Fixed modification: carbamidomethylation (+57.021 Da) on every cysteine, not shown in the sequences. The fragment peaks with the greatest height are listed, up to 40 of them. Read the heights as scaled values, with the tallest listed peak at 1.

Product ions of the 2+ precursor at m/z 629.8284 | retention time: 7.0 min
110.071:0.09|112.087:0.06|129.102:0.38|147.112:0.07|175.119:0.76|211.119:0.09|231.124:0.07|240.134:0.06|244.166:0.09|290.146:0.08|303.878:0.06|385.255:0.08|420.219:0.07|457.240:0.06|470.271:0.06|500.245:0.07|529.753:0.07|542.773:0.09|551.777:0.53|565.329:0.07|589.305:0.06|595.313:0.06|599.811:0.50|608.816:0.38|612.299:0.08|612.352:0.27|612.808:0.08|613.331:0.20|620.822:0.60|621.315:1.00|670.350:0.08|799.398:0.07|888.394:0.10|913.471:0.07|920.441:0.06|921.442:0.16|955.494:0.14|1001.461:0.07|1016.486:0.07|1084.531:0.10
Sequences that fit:
* ARLEAEERER, 0.99
Mods: none
Molecular formula: C50H87N19O19
Error: -0.2 ppm
Intensity explained: 44%
Cleavages seen: 5 of 9
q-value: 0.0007
Measured neutral mass: 1257.642 Da
Order not fixed by the main ion series: A1-E4, A5-E6
Identified fragments: imm(R-NH3) (112.09), y1 (175.12), b2-NH3 (211.12), b4 (470.27), b9^2 (542.77), y4 (589.31), p-H2O^2 (620.82), p-NH3^2 (621.32), b6 (670.35), b7 (799.40), b8 (955.49), b9 (1084.53)

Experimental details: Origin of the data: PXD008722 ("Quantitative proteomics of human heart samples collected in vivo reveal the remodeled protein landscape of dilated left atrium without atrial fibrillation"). The sample material stems from Homo sapiens. The sample: material: right atrium biopsy; clinical group: mitral valve regurgitation; fraction: 4. Protein digestion was performed with trypsin. Mass spectrometer: Q Exactive. Fragmentation method: HCD.